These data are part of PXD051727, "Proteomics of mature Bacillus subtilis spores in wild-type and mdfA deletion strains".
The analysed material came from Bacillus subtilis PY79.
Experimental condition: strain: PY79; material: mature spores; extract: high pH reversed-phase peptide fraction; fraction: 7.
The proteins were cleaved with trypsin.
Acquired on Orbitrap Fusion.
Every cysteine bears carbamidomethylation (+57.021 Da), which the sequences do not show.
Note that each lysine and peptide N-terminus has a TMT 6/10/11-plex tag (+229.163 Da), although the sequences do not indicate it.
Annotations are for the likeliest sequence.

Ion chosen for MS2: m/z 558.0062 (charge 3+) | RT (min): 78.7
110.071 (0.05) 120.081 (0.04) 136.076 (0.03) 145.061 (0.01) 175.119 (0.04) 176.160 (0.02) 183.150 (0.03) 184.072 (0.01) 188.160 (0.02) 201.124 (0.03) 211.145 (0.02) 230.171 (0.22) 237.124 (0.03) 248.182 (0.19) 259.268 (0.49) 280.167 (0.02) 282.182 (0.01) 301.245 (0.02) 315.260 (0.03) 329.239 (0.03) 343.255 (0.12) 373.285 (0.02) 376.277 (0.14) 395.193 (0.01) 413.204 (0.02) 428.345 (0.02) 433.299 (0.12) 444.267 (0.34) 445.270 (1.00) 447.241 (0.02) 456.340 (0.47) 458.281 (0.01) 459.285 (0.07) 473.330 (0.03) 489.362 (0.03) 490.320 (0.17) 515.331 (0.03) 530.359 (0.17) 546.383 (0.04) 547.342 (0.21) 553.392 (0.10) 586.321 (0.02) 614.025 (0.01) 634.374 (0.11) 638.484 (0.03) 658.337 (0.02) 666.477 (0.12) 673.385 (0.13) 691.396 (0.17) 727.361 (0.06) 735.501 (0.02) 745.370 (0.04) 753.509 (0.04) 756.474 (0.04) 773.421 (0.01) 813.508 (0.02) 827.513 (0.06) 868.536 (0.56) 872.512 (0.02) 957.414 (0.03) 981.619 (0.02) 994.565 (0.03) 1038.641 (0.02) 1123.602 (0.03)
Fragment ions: 376.277 (y1 +K); 433.299 (y2 +G); 490.320 (y3 +G); 547.342 (y4 +G); 634.374 (y5 +S); 691.396 (y6 +G); 343.255 (b1 +L); 456.340 (b2 +L); 553.392 (b3 +P); 666.477 (b4 +L); 753.509 (b5 +S); 868.536 (b6 +D); 981.619 (b7 +L); 1038.641 (b8 +G); 673.385 (y6-H2O); 735.501 (b5-H2O); 315.260 (a1); 428.345 (a2); 638.484 (a4); 145.061 (internal GS); 183.150 (internal LP-CO); 201.124 (internal LS); 211.145 (internal LP); 413.204 (internal PLSD); 230.171 (intact tag)
Call: LLPLSDLGSGGGK (99%)
Mods: only the fixed ones | Chemical formula: C69[13C]8H132N16[15N]2O22 | Theoretical neutral mass: 1670.9973 Da | Matched intensity: 48% | Cleavages seen: 12 of 12 | Protein match: ATP synthase gamma chain (atpG, P37810) | Protein's organism: Bacillus subtilis